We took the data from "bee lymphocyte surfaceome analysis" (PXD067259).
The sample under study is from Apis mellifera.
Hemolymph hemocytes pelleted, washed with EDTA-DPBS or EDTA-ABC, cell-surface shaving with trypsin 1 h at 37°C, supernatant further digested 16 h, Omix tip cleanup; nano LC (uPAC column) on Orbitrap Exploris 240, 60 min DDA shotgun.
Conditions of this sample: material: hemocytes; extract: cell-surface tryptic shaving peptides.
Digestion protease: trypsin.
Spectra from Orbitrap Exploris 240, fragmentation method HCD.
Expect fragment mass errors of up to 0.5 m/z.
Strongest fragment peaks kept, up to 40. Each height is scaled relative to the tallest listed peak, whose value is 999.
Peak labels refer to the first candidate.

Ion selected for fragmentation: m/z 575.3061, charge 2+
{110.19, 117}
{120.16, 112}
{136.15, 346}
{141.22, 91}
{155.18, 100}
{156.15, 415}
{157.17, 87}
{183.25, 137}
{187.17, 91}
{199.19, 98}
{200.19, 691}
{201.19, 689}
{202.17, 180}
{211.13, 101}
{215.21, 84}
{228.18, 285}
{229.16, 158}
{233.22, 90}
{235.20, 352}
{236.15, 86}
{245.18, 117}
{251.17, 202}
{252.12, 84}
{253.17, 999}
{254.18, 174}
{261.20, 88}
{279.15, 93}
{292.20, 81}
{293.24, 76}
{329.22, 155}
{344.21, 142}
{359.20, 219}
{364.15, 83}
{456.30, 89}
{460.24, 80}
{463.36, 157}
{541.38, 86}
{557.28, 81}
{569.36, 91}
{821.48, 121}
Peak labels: 156.15 y1, 253.17 y2, 463.36 y4, 821.48 y7, 228.18 b2, 329.22 b3, 235.20 y2-18, 211.13 b2-17, 200.19 a2, 110.19 immonium H, 120.16 immonium F
Putative peptide: NITPFNPLPH - confident, 99%
Modified residues: none; Elemental formula: C54H80N14O14; Calculated mass: 1148.5978 Da; Intensity explained: 47%; Backbone bonds with an ion: 5 of 9; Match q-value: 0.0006; Protein: Pyruvate dehydrogenase E1 component subunit alpha (551103, A0A7M7H5K1); Position in protein: 384-393; Taxon: Apis mellifera